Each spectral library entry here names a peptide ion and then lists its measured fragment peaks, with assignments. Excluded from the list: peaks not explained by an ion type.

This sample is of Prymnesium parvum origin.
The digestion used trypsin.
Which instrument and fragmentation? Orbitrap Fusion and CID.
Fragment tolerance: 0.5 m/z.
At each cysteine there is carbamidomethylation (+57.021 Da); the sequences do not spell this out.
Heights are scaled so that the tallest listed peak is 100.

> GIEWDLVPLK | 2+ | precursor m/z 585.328
171.17 3 b2
300.23 5 b3
339.24 2 y3-H2O
357.28 100 y3
456.38 26 y4
486.23 6 b4
500.32 12 y8²⁺
569.39 4 y5
576.34 5 precursor-H2O²⁺
601.25 3 b5
684.31 6 y6
714.40 18 b6
785.45 4 a7
795.41 7 b7-H2O
813.45 70 b7
870.55 18 y7
999.57 12 y8
1023.60 4 b9
ID confidence: very strong, 99%

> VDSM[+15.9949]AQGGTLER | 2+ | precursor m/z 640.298
284.07 6 b3-H2O
304.24 13 y2
417.27 17 y3
449.15 12 b4
520.22 10 b5
533.25 26 y10²⁺
575.29 12 y5
576.21 6 y5 isotope
631.30 100 precursor-H2O²⁺
648.14 6 b6
760.44 24 y7
761.47 7 y7 isotope
831.30 18 y8
ID confidence: very strong, 99%

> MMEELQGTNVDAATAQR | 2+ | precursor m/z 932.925
374.30 15 y3
407.30 12 y8-H2O²⁺
458.19 9 y4-NH3
475.21 39 y4
546.32 26 y5
617.37 20 y6
634.32 15 b5
732.33 57 y7
744.43 12 b6-H2O
762.25 25 b6
831.50 13 y8
923.95 12 precursor-H2O²⁺
945.46 36 y9
1046.55 11 y10
1085.59 9 y11-H2O
1103.60 100 y11
1133.51 33 b10
1231.62 39 y12
1248.66 11 b11
1319.58 21 b12
1344.71 12 y13
1390.55 19 b13
1473.94 9 y14
1690.83 14 b16
ID confidence: very strong, 99%